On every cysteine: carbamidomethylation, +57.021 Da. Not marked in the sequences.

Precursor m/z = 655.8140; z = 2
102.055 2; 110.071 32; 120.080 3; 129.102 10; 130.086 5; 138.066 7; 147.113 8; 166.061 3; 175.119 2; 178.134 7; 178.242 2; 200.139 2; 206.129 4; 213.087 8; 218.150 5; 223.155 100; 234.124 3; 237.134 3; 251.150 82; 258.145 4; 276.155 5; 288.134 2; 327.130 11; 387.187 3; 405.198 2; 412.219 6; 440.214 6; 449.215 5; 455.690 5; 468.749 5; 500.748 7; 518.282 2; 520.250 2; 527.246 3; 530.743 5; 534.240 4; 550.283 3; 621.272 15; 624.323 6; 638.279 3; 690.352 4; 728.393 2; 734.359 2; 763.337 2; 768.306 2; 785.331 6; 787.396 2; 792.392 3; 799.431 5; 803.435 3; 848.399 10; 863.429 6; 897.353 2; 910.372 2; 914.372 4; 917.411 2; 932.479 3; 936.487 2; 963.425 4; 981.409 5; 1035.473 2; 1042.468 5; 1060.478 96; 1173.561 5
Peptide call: HLPDNISEEEK
Assignment confidence: 99%
Other contenders: n/a
Error: -1.2 ppm
Share of listed intensity explained: 76%
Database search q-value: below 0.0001
Organism: Prevotella intermedia
Precursor neutral mass: 1309.613 Da
Residues the ladder does not order: none
Fragment assignments:
* 102.055 = E immonium
* 110.071 = H immonium
* 129.102 = y1-H2O+
* 130.086 = y1-NH3+
* 147.113 = y1+
* 213.087 = PD internal
* 223.155 = a2+
* 251.150 = b2+
* 258.145 = y2-H2O+
* 276.155 = y2+
* 327.130 = PDN internal
* 387.187 = y3-H2O+
* 405.198 = y3+
* 440.214 = LPDN internal
* 527.246 = PDNIS internal
* 530.743 = y9++
* 534.240 = y4+
* 621.272 = y5+
* 690.352 = b6+
* 734.359 = y6+
* 848.399 = y7+
* 963.425 = y8+
* 1035.473 = b9+
* 1042.468 = y9-H2O+
* 1060.478 = y9+
* 1173.561 = y10+

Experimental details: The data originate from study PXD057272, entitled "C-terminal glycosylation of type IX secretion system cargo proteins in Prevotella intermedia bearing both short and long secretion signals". The analysed material came from Prevotella intermedia ATCC 25611 = DSM 20706. Experimental condition: strain: ATCC 25611; medium: brain-heart infusion and tryptic soy broth with hemin, vitamin K and cysteine; time: 24 h growth. Digestion: trypsin. The instrument in this experiment was Orbitrap Fusion Lumos.